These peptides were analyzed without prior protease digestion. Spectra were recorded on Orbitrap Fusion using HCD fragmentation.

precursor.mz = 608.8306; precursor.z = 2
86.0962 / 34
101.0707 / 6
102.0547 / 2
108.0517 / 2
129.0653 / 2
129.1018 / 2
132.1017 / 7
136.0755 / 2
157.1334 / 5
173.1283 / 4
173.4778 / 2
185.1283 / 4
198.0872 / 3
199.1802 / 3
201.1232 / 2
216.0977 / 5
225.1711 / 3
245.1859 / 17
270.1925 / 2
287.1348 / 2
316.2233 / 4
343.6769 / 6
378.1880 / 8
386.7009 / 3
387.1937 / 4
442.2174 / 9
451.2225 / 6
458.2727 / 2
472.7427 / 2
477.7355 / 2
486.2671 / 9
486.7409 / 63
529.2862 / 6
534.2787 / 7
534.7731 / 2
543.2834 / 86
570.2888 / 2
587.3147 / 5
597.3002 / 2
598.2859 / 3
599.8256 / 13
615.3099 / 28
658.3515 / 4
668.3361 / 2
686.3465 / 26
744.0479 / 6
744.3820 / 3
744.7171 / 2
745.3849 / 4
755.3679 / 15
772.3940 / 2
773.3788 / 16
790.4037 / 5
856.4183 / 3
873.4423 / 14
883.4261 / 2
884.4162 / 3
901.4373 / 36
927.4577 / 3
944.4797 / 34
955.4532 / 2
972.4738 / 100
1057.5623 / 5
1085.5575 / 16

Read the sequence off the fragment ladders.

Neutral precursor mass: 1215.647 Da, from m/z 608.8306 at charge 2+.

The y series is read from the C-terminus and starts from water plus a proton (19.018):
y1 132.1017: +113.0839 = L/I
y2 245.1859: +113.0842 = L/I
y3 316.2233: +71.0374 = A
End of the y ladder to MH+: 900.43 = residues not identified by this step

b ladder, read from the N-terminal end, beginning with a proton (1.007):
b2 270.1925: +269.1852 = a mass that would fit L/I + R
b4 486.2671: +216.0746 = a mass that would fit C + L/I, or D + T, or E + S
b5 615.3099: +129.0428 = E
b6 686.3465: +71.0366 = A
b7 773.3788: +87.0323 = S
b8 901.4373: +128.0585 = Q
b9 972.4738: +71.0365 = A
b10 1085.5575: +113.0837 = L/I
Last b ion to whole peptide (MH+, less water): 113.09 = L/I

From these steps alone: (269.1852 Da)(216.0746 Da)EASQALL. Each L may be isoleucine.

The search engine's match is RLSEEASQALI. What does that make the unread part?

269.1852 = RL (calculated 269.185)
216.0746 = SE (calculated 216.075)
The peptide's calculated mass is 1215.646 Da.

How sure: 99%
Fragment ions: 86.0962 -> imm(L/I), 101.0707 -> imm(Q), 102.0547 -> imm(E), 132.1017 -> y1, 157.1334 -> AL-CO internal, 173.1283 -> LS-CO internal, 185.1283 -> AL internal, 198.0872 -> SQ-H2O internal, 201.1232 -> LS internal, 216.0977 -> SQ internal, 245.1859 -> y2, 270.1925 -> b2, 287.1348 -> ASQ internal, 316.2233 -> y3, 343.6769 -> b6^2, 378.1880 -> b7-H2O^2, 387.1937 -> b7^2, 442.2174 -> b8-H2O^2, 451.2225 -> b8^2, 458.2727 -> a4, 477.7355 -> b9-H2O^2, 486.2671 -> b4, 486.7409 -> b9^2, 534.2787 -> b10-H2O^2, 534.7731 -> b10-NH3^2, 543.2834 -> b10^2, 587.3147 -> a5, 597.3002 -> b5-H2O, 598.2859 -> b5-NH3, 599.8256 -> prec-H2O^2, 615.3099 -> b5, 658.3515 -> a6, 668.3361 -> b6-H2O, 686.3465 -> b6, 745.3849 -> a7, 755.3679 -> b7-H2O, 773.3788 -> b7, 873.4423 -> a8, 883.4261 -> b8-H2O, 884.4162 -> b8-NH3, 901.4373 -> b8, 944.4797 -> a9, 955.4532 -> b9-NH3, 972.4738 -> b9, 1057.5623 -> a10, 1085.5575 -> b10